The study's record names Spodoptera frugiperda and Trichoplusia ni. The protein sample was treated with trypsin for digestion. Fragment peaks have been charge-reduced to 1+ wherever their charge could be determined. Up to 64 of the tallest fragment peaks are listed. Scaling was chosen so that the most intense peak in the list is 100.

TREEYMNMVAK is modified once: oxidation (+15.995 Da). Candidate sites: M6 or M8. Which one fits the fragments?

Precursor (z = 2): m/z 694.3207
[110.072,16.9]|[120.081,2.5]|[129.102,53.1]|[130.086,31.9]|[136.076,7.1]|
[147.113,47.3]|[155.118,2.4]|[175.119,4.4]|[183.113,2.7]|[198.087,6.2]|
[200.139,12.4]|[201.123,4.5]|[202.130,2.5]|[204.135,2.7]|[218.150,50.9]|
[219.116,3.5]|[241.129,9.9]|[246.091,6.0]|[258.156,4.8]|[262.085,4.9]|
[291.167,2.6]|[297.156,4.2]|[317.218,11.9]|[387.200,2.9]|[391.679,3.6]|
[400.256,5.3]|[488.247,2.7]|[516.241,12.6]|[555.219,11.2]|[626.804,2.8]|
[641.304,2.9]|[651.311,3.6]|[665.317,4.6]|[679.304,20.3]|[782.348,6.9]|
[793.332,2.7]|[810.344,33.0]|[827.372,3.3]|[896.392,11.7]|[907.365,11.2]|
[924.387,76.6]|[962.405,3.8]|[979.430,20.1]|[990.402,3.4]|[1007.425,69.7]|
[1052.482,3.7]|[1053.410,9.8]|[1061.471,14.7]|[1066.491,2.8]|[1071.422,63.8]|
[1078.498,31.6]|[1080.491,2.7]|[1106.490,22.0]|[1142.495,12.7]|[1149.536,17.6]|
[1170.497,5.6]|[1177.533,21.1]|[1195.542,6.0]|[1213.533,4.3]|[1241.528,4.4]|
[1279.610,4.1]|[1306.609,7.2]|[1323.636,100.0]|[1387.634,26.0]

Looking at b6+ at 810.344 and b7+ at 924.387, the match is with M8, not with M6. M8 is the modified position, so the peptide reads TREEYMNM[+15.9949]VAK.

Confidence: secure, 99%
What each peak is: 129.102 is y1-H2O+, 130.086 is y1-NH3+, 136.076 is immonium Y, 147.113 is y1+, 200.139 is y2-H2O+, 201.123 is y2-NH3+, 218.150 is y2+, 241.129 is b2-NH3+, 246.091 is int. MN, 258.156 is b2+, 262.085 is int. NM[+15.9949], 317.218 is y3+, 387.200 is b3+, 400.256 is y4-CH4SO+, 488.247 is a4+, 516.241 is b4+, 651.311 is a5+, 679.304 is b5+, 782.348 is a6+, 810.344 is b6+, 896.392 is a7+, 907.365 is b7-NH3+, 924.387 is b7+, 1007.425 is b8-CH4SO+, 1053.410 is b8-H2O+, 1066.491 is y9-CH4SO+, 1071.422 is b8+, 1106.490 is b9-CH4SO+, 1142.495 is a9+, 1170.497 is b9+, 1177.533 is b10-CH4SO+, 1213.533 is a10+, 1241.528 is b10+, 1387.634 is parent+